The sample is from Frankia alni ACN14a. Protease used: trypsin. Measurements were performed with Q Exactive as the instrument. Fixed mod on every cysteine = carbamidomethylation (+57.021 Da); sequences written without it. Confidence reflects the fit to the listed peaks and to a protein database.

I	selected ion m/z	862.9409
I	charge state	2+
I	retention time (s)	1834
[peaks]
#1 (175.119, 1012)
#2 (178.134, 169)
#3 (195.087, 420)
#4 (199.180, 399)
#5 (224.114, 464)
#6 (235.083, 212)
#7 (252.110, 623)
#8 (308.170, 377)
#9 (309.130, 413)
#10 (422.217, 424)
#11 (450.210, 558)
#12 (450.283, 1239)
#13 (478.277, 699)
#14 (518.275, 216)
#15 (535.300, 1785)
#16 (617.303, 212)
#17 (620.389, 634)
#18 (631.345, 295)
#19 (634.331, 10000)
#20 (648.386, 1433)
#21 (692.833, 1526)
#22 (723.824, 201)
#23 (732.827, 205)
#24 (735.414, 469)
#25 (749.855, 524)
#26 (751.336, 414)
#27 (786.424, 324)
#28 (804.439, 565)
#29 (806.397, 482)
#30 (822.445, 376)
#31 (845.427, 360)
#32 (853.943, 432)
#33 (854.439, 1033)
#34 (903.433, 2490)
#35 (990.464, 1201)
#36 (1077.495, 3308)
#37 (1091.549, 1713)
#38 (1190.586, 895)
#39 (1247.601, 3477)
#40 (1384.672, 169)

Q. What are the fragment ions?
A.
y1	175.12
y6	634.33
y9	903.43
y10	990.46
y11	1077.50
y12	1190.59
y13	1247.60
y14	1384.67
y14²⁺	692.83
y15²⁺	749.86
y16²⁺	806.40
b4	478.28
b5	535.30
b6	648.39
b7	735.41
b8	822.45
b11	1091.55
y6-NH3	617.30
b5-NH3	518.28
b8-H2O	804.44
a2	199.18
a4	450.28
a6	620.39
p-H2O²⁺	853.94
internal HG	195.09
internal NH-CO	224.11
internal NH	252.11
internal HGI	308.17
internal NHG	309.13
internal LNHG	422.22

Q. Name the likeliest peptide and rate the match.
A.
  LLNHGISSPGDPAGAYR, almost certain, 99%

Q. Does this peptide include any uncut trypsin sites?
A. Missed cleavages: none.

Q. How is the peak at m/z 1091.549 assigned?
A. At m/z 1091.549: b11, corresponding to the first 11 residues (LLNHGISSPGD), charge 1+.

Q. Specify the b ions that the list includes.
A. b4, b5, b6, b7, b8 and b11.